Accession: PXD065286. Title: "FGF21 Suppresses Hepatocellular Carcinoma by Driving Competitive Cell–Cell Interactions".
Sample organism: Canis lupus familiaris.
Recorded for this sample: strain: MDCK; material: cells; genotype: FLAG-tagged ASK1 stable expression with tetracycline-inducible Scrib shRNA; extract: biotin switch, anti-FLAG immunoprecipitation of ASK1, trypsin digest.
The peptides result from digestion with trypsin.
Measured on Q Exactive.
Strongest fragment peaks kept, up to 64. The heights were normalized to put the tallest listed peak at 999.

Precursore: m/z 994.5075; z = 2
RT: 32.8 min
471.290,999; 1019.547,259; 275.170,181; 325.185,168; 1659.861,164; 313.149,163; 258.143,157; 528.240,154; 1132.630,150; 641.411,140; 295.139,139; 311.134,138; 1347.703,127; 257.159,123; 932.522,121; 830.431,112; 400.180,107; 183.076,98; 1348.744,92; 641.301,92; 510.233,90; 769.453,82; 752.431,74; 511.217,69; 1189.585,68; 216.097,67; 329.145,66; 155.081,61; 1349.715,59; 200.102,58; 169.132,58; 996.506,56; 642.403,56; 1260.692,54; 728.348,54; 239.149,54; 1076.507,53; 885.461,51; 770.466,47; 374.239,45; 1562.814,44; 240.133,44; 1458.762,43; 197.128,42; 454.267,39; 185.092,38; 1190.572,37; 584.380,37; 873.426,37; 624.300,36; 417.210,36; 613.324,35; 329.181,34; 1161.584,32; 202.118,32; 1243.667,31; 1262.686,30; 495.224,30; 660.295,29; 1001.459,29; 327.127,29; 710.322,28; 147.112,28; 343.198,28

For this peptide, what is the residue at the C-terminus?
The residue is lysine (K).

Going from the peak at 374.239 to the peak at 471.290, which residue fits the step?
The gap amounts to 97.051; the matching residue is proline (P) at residue mass 97.053.

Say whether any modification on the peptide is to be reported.
No, there is none to report.

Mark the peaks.
147.112 (y(1) +K), 275.170 (y(2) +Q), 374.239 (y(3) +V), 471.290 (y(4) +P), 584.380 (y(5) +L), 769.453 (y(7) +QG), 932.522 (y(8) +Y), 1019.547 (y(9) +S), 1132.630 (y(10) +I), 1260.692 (y(11) +Q), 1347.703 (y(12) +S), 1562.814 (y(14) +SQ), 1659.861 (y(15) +P), 830.431 (y(15)++), 329.145 (b(3) +EAQ), 257.159 (y(2)-H2O), 258.143 (y(2)-NH3), 454.267 (y(4)-NH3), 752.431 (y(7)-NH3), 1243.667 (y(11)-NH3), 1458.762 (y(13)-NH3), 885.461 (y(16)-H2O++), 183.076 (b(2)-H2O), 311.134 (b(3)-H2O), 495.224 (b(5)-H2O), 169.132 (int. PV-CO), 185.092 (int. PS), 197.128 (int. PV), 200.102 (int. AQ), 216.097 (int. SQ), 295.139 (int. QPS-H2O), 313.149 (int. QPS), 325.185 (int. PVQ), 329.181 (int. SQI), 400.180 (int. PSQS), 528.240 (int. PSQSQ)

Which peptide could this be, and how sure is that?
{"EAQPSQSQISYQGLPVQK": 0.99}

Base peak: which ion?
At m/z 471.290: y(4), corresponding to the last 4 residues (PVQK), charge 1+.

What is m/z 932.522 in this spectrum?
Identity of m/z 932.522: y(8) - the last 8 residues (YQGLPVQK), charge 1+.